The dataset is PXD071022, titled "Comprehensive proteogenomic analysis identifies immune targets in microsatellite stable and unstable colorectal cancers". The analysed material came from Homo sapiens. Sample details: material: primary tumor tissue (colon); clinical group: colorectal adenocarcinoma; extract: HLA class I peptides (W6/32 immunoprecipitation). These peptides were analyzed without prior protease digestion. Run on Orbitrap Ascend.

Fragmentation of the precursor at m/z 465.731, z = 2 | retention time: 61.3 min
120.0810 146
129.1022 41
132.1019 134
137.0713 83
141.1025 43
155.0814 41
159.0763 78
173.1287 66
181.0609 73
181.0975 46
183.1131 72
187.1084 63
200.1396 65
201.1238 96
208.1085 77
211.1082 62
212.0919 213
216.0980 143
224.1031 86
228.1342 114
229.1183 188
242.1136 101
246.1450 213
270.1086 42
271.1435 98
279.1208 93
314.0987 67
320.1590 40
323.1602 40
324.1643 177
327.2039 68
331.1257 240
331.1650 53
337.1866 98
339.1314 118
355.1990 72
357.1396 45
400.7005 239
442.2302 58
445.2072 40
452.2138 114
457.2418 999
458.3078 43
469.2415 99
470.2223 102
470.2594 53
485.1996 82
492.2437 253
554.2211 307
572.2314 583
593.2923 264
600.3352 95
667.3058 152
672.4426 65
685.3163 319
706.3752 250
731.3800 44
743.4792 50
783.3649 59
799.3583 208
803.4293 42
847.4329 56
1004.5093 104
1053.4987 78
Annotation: 132.1019 is y1 +L, 246.1450 is y2 +N, 600.3352 is y6, 216.0980 is b2 +SQ, 331.1257 is b3 +D, 485.1996 is b5 +PG, 572.2314 is b6 +S, 685.3163 is b7 +I, 799.3583 is b8 +N, 228.1342 is y2-H2O, 229.1183 is y2-NH3, 314.0987 is b3-NH3, 554.2211 is b6-H2O, 667.3058 is b7-H2O, 224.1031 is PGS-H2O internal, 242.1136 is PGS internal, 270.1086 is DPG internal, 355.1990 is PGSI internal, 357.1396 is DPGS internal, 469.2415 is PGSIN internal
Call: SQDPGSINL
Confidence: 99%
Molecular formula: C38H63N11O16
Calculated monoisotopic mass: 929.4454 Da
Backbone bonds with an ion: 6 of 8
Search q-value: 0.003
Protein's organism: Homo sapiens
Measured neutral mass: 929.447 Da